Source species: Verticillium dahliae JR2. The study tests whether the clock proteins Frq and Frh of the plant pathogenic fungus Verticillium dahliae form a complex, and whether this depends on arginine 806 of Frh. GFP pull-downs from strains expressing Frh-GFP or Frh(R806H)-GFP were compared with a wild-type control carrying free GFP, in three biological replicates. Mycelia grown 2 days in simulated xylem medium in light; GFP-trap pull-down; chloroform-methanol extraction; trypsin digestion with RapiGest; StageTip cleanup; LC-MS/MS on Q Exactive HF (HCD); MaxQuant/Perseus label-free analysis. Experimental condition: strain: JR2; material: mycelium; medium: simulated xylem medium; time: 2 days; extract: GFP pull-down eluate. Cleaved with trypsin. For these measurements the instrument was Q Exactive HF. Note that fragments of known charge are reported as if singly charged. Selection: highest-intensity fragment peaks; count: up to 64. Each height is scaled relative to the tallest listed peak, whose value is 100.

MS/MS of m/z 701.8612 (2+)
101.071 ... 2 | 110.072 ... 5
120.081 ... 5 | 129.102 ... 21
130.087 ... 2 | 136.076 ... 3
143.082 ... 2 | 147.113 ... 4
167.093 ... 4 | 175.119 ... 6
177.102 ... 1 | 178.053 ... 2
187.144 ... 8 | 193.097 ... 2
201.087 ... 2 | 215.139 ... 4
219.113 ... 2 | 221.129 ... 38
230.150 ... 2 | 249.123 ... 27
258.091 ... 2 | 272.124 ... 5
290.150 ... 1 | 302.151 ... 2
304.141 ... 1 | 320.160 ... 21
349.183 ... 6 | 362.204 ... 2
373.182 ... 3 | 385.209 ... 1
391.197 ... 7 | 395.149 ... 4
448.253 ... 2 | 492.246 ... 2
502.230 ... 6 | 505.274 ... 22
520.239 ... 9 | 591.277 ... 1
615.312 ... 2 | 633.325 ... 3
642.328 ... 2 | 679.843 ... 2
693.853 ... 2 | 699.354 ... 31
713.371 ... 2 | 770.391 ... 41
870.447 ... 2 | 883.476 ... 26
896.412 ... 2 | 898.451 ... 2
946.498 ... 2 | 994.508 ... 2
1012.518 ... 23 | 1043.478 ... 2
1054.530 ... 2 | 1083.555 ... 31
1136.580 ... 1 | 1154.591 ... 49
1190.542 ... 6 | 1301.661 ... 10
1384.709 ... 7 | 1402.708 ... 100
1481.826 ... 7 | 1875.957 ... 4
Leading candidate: TFAAEIAH[+57.0215]GVSSR [0.40]
Neutral mass: 1401.708 Da
Fragment annotation: y1 175.12, y3 349.18, y4 448.25, y5 505.27, y6 699.35, y7 770.39, y8 883.48, y9 1012.52, y10 1083.56, y11 1154.59, y12 1301.66, b2 249.12, b3 320.16, b4 391.20, b5 520.24, b6 633.33, b10 1054.53, y9-H2O 994.51, y11-H2O 1136.58, y12-H2O 2+ 642.33, b3-H2O 302.15, b5-H2O 502.23, b6-H2O 615.31, a2 221.13, a5 492.25, p 1402.71, int AA 143.08, int AE 201.09, int FA 219.11, int AAE 272.12, int FAA 290.15, int AAEI 385.21, immonium H 110.07, immonium F 120.08